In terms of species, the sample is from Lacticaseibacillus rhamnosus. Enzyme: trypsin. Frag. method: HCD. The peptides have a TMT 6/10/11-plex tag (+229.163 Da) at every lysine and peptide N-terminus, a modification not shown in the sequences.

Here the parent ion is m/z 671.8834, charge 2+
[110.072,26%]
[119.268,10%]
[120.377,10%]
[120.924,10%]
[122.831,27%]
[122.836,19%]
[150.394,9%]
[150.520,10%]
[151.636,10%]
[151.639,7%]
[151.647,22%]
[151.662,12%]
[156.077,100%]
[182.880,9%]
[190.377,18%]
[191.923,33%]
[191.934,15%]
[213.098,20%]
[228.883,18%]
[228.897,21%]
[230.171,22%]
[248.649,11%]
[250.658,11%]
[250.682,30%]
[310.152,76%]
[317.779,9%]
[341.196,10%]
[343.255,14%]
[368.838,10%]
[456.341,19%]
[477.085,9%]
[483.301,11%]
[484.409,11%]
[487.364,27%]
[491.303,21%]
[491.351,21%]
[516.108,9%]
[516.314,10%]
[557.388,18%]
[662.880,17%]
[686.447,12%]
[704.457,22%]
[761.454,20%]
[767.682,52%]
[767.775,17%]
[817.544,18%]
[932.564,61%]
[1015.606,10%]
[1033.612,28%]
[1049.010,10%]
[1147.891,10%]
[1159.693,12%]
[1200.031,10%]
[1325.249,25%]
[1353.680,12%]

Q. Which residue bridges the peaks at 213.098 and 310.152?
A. A gap of 97.054 fits proline (P), residue mass 97.053.

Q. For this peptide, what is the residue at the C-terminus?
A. Histidine, written H.

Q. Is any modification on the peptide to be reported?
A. No.

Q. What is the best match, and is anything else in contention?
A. LITFLDTPGH [very strong, 99%]

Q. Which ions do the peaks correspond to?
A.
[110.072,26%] imm(H)
[119.268,10%] none
[120.377,10%] none
[120.924,10%] none
[122.831,27%] none
[122.836,19%] none
[150.394,9%] none
[150.520,10%] none
[151.636,10%] none
[151.639,7%] none
[151.647,22%] none
[151.662,12%] none
[156.077,100%] y1
[182.880,9%] none
[190.377,18%] none
[191.923,33%] none
[191.934,15%] none
[213.098,20%] y2
[228.883,18%] none
[228.897,21%] none
[230.171,22%] tag ion
[248.649,11%] none
[250.658,11%] none
[250.682,30%] none
[310.152,76%] y3
[317.779,9%] none
[341.196,10%] none
[343.255,14%] b1
[368.838,10%] none
[456.341,19%] b2
[477.085,9%] none
[483.301,11%] none
[484.409,11%] none
[487.364,27%] none
[491.303,21%] none
[491.351,21%] none
[516.108,9%] none
[516.314,10%] none
[557.388,18%] b3
[662.880,17%] p-H2O++
[686.447,12%] b4-H2O
[704.457,22%] b4
[761.454,20%] none
[767.682,52%] none
[767.775,17%] none
[817.544,18%] b5
[932.564,61%] b6
[1015.606,10%] b7-H2O
[1033.612,28%] b7
[1049.010,10%] none
[1147.891,10%] none
[1159.693,12%] none
[1200.031,10%] none
[1325.249,25%] none
[1353.680,12%] none

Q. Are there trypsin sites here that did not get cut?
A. No, none.